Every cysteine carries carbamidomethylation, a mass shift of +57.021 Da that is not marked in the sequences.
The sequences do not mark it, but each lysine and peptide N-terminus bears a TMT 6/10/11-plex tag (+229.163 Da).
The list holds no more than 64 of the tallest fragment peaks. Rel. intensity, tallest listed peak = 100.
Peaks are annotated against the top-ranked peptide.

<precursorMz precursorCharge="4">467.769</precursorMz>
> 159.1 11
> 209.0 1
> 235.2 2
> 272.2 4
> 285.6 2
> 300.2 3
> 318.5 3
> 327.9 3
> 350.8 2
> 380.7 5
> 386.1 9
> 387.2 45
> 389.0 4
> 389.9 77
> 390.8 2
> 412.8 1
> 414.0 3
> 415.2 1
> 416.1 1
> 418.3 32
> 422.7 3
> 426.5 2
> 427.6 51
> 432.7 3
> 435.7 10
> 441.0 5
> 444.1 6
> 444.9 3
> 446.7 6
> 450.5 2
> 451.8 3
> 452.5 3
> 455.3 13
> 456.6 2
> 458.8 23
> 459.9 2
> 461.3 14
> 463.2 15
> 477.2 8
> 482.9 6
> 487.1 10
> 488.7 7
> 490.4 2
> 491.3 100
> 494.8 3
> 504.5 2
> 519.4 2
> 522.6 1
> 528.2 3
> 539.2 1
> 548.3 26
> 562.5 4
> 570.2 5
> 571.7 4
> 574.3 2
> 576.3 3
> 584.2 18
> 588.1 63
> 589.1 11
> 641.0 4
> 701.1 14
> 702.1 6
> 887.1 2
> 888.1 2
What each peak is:
159.1 imm. W
386.1 y3
387.2 b3^2+
389.9 b6^3+
422.7 b4^2+
427.6 b7^3+
435.7 y7-17^2+ or y7-18^2+
444.1 y7^2+
461.3 b8^3+
463.2 precursor-18^4+
487.1 y4
491.3 b5^2+
548.3 y9^2+
570.2 y5-18
584.2 b6^2+
588.1 y5
589.1 y5 M+1
701.1 y6
702.1 y6 M+1
Putative peptide: KADAHWITTPNR (99%)
Modified residues: only the fixed ones
Formula: C78[13C]8H136N22[15N]2O22
Calculated mass: 1867.0470 Da
Bond coverage: 7 of 11
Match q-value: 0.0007
Species: Mus musculus

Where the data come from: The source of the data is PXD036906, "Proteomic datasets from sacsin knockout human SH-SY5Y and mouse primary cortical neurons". The analysed material came from Mus musculus. Digestion enzyme: trypsin. The fragments were produced by CID. Fragment m/z values are accurate only to about 0.5.